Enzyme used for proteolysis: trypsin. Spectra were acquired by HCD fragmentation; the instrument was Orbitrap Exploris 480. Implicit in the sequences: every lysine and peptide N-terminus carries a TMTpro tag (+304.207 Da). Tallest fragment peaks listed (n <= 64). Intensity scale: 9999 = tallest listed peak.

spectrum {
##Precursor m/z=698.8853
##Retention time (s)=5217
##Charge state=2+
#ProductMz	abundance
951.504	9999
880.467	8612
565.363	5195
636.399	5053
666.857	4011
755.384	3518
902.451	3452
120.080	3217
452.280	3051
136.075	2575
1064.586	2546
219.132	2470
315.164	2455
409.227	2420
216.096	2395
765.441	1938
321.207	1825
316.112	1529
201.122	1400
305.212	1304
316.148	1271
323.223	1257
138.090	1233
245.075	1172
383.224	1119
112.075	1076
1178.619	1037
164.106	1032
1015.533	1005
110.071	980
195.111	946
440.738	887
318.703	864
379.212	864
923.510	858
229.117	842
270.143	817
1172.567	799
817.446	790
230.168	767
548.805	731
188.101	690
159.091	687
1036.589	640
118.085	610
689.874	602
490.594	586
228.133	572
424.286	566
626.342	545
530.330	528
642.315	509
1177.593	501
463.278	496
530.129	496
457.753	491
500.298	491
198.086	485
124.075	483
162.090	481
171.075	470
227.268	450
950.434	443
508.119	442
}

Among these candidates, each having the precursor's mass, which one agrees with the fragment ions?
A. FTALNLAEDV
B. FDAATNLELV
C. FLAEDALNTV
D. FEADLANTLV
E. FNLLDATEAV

C, which is FLAEDALNTV. Matched fragment ions of the b and y series: 2 for A, 2 for B, 10 for C, 4 for D and 2 for E.

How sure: 0.99
Identified fragments: 118.085 = y(1); 120.080 = F immonium; 188.101 = NT-CO internal; 198.086 = NT-H2O internal; 201.122 = y(2)-H2O; 216.096 = NT internal; 219.132 = y(2); 228.133 = LN internal; 245.075 = ED internal; 305.212 = cleaved tag; 315.164 = y(3)-H2O; 316.112 = AED internal; 316.148 = y(3)-NH3; 424.286 = a(1); 452.280 = b(1); 565.363 = b(2); 636.399 = b(3); 689.874 = precursor-H2O²⁺; 765.441 = b(4); 880.467 = b(5); 923.510 = a(6); 951.504 = b(6); 1036.589 = a(7); 1064.586 = b(7); 1178.619 = b(8)